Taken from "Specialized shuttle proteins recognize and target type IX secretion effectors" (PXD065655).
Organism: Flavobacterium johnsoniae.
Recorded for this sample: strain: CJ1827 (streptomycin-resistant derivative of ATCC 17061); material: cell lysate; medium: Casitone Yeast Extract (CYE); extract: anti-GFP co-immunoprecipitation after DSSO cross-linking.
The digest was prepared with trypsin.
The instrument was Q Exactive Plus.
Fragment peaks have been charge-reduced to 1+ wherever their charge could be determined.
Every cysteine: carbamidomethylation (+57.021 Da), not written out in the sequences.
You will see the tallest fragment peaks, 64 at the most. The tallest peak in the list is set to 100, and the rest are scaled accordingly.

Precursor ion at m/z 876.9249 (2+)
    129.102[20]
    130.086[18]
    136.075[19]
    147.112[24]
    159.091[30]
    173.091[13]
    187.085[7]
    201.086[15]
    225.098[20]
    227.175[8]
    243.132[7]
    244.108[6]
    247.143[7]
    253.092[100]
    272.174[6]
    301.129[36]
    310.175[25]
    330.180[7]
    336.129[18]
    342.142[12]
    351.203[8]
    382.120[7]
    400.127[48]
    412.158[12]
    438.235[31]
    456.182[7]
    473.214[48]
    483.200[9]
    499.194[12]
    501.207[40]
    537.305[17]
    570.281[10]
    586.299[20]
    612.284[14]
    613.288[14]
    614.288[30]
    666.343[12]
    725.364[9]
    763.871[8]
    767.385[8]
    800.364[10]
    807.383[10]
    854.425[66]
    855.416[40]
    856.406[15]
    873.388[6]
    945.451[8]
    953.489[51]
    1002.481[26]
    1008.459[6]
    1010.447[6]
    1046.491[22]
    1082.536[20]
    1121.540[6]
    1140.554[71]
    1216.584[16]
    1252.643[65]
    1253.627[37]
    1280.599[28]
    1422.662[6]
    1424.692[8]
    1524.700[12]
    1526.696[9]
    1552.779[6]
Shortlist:
#1 AEGGWLGEVSTEVSGFK - firm
Calculated mass: 1751.8366 Da; Error: -0.8 ppm; Explained intensity: 47%; Cleavages seen: 12 of 16; Neutral mass: 1751.835 Da; Order not fixed by the main ion series: A1-E2, G3-W5, G15-F16
Peak labels:
* 147.112 = y_1
* 351.203 = y_3
* 438.235 = y_4
* 537.305 = y_5
* 666.343 = y_6
* 767.385 = y_7
* 854.425 = y_8
* 953.489 = y_9
* 1082.536 = y_10
* 570.281 = y_11++
* 1252.643 = y_12
* 1552.779 = y_15
* 201.086 = b_2
* 501.207 = b_5
* 614.288 = b_6
* 800.364 = b_8
* 129.102 = y_1-H2O
* 130.086 = y_1-NH3
* 1121.540 = y_11-H2O
* 483.200 = b_5-H2O
* 173.091 = a_2
* 473.214 = a_5
* 586.299 = a_6
* 301.129 = internal GGW
* 159.091 = imm W